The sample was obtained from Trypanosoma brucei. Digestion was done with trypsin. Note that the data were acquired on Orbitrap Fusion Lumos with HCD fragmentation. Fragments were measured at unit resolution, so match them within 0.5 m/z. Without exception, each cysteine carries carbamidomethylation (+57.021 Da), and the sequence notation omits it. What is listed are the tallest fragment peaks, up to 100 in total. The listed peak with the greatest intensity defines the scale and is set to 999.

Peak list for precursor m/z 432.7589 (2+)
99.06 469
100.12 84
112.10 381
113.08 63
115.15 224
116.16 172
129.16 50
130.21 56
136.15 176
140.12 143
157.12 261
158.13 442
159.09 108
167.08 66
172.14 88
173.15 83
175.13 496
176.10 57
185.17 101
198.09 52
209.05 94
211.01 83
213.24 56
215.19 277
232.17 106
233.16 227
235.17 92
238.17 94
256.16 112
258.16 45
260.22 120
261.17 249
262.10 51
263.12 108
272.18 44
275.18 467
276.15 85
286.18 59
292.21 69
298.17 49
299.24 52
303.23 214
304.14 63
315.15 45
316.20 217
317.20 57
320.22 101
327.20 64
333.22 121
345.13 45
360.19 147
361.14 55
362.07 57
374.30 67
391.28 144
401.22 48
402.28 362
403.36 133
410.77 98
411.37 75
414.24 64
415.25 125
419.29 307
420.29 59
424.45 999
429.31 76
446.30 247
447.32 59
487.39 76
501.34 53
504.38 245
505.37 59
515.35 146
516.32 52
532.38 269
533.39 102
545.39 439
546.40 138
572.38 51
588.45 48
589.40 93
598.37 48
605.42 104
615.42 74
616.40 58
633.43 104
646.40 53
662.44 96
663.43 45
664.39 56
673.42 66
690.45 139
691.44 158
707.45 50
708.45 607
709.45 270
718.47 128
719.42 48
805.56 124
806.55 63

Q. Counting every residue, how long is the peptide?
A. Its length is 7 residues.

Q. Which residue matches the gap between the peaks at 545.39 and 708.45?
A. Delta = 163.06; match: tyrosine (Y) (residue mass 163.06).

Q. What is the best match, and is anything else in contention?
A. RYVTAVR
Match probability: 98%

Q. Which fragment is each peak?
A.
129.16 → a1
136.15 → immonium Y
157.12 → y1-H2O
158.13 → y1-NH3
175.13 → y1
292.21 → a2
303.23 → b2-NH3
320.22 → b2
327.20 → y3-H2O
391.28 → a3
401.22 → b3-H2O
402.28 → b3-NH3
403.36 → b3-NH3 M+1
419.29 → b3
420.29 → b3 M+1
429.31 → y4-NH3
446.30 → y4
447.32 → y4 M+1
545.39 → y5
546.40 → y5 M+1
662.44 → a6
673.42 → b6-NH3
690.45 → b6
691.44 → y6-NH3
708.45 → y6
709.45 → y6 M+1

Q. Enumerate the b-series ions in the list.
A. b2, b3 and b6.